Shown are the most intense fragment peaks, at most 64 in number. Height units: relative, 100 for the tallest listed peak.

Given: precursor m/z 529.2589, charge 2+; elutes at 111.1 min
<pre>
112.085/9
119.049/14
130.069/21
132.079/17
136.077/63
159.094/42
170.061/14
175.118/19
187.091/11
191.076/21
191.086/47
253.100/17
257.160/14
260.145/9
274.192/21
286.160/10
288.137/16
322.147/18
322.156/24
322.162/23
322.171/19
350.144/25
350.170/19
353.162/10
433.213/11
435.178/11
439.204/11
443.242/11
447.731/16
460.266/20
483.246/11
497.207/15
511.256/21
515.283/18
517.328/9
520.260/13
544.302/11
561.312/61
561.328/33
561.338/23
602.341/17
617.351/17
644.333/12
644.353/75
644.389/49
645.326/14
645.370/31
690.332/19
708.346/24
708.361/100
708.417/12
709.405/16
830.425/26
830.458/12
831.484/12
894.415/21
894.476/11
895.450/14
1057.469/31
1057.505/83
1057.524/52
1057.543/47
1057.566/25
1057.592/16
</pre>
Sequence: YWM[+15.9949]TWVR 99%
Mods: oxidation on M3; Chemical formula: C51H68N12O11S; Calculated mass: 1056.4851 Da; Explained intensity: 31%; Bonds covered: 6 of 6; Observed mass: 1056.503 Da
Fragment annotation:
136.077 imm(Y)
159.094 imm(W)
175.118 y1
257.160 y2-NH3
274.192 y2
322.156 a2
350.144 b2
439.204 y6-NH3^2
443.242 y3-NH3
460.266 y3
561.312 y4
644.353 y5-CH4SO
690.332 y5-H2O
708.346 y5
830.425 y6-CH4SO
894.415 y6

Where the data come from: Species: Mus musculus. Conditions of this sample: strain: K562; material: cells; extract: CBP pull-down. The digesting enzyme was trypsin. The measurements were made on TripleTOF 5600.